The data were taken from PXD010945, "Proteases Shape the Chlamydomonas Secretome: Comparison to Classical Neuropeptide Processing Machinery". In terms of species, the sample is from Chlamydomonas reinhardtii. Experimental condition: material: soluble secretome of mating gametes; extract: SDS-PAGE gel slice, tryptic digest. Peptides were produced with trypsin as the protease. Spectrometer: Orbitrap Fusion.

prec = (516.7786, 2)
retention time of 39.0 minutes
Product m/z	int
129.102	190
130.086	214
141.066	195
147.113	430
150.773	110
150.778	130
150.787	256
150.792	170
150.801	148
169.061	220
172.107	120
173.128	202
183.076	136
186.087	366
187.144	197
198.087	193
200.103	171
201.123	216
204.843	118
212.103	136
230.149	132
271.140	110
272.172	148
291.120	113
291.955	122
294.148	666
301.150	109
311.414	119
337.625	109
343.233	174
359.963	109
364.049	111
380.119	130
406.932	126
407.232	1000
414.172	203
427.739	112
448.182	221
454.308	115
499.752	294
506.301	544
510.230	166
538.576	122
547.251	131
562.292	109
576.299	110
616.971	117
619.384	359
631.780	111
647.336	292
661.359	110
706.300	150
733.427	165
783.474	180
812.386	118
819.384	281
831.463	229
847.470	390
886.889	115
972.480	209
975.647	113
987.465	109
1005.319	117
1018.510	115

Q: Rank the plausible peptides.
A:
1. ANNNLVIM(ox)K, 99%

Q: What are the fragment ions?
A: {"y1-H2O": 129.102, "y1-NH3": 130.086, "y1": 147.113, "b2-NH3": 169.061, "b2": 186.087, "y2-CH4SO": 230.149, "y2": 294.148, "y3-CH4SO": 343.233, "y3": 407.232, "b4": 414.172, "y4": 506.301, "b5-NH3": 510.230, "y5": 619.384, "y6": 733.427, "y7-CH4SO": 783.474, "y7": 847.470}

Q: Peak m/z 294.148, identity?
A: Identity of m/z 294.148: y2 - the last 2 residues (MK), charge 1+.